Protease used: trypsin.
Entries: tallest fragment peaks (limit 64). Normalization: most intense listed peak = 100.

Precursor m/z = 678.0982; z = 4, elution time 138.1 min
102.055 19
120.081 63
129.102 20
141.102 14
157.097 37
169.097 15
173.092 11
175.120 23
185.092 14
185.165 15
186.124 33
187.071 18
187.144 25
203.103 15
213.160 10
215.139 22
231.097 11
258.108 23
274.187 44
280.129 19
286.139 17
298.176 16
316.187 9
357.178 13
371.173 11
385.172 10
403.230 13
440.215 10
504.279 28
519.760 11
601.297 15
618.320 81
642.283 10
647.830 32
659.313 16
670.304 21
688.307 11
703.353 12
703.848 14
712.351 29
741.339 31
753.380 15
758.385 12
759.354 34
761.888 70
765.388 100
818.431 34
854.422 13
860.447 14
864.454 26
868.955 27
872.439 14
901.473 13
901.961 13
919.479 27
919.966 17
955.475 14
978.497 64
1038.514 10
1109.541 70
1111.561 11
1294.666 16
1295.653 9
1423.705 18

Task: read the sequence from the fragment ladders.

Precursor record: m/z 678.0982 | charge 4+ | neutral mass 2708.364 Da.

From a start of water plus a proton (19.018), the y ions read from the C-terminal end:
y1 175.120: +156.102 = R
y2 274.187: +99.067 = V
y3 403.230: +129.043 = E
y4 504.279: +101.049 = T
y5 618.320: +114.041 = N
y6 765.388: +147.068 = F
y7 864.454: +99.066 = V
y8 978.497: +114.043 = N
y9 1109.541: +131.044 = M
y10 1294.666: +185.125 = K(+57.02)
y11 1423.705: +129.039 = E
From the last y ion to the whole peptide (MH+): 1285.67 = residues left unassigned

b ions, from the N-terminus, starting at a proton (1.007):
b? 157.097: +156.090 = a gap (could be R, or G + V, in either order)
b? 286.139: +129.042 = E
b? 357.178: +71.039 = A
b? 688.307: +331.129 = residues left unassigned
b? 759.354: +71.047 = A
b? 872.439: +113.085 = L/I

Given the precursor mass, the b ion at 872.439 and the y ion at 1423.705 break bonds that are 414.23 apart: residues left unassigned

So far the sequence reads <156.090>EA<331.129>AL<414.23>EK[+57.0215]MNVFNTEVR, with masses in place of the unread parts. L = Leu or Ile.

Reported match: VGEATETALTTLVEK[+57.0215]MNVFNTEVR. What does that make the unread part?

156.090 = VG (calculated 156.090)
331.129 = TET (calculated 331.138)
414.23 = TTLV (calculated 414.248)
The whole peptide comes to 2708.369 Da, against 2708.364 measured.

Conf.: fairly confident
Peak annotations: 102.055: E immonium, 120.081: F immonium, 129.102: a2, 157.097: b2, 173.092: AT internal, 175.120: y1, 185.092: TT-H2O internal, 185.165: LV-CO internal, 187.071: GE internal, 187.144: LT-CO internal, 203.103: TT internal, 213.160: LV internal, 215.139: LT internal, 231.097: TE internal, 258.108: GEA internal, 274.187: y2, 286.139: b3, 298.176: LTT-H2O internal, 316.187: LTT internal, 357.178: b4, 403.230: y3, 440.215: b5-H2O, 504.279: y4, 601.297: y5-NH3, 618.320: y5, 647.830: y10 2+, 670.304: b7-H2O, 688.307: b7, 703.353: y11-H2O 2+, 703.848: y11-NH3 2+, 712.351: y11 2+, 741.339: b8-H2O, 753.380: y12-NH3 2+, 759.354: b8, 761.888: y12 2+, 765.388: y6, 818.431: y13 2+, 854.422: b9-H2O, 860.447: y14-NH3 2+, 864.454: y7, 868.955: y14 2+, 872.439: b9, 919.479: y15 2+, 955.475: b10-H2O, 978.497: y8, 1109.541: y9, 1294.666: y10, 1423.705: y11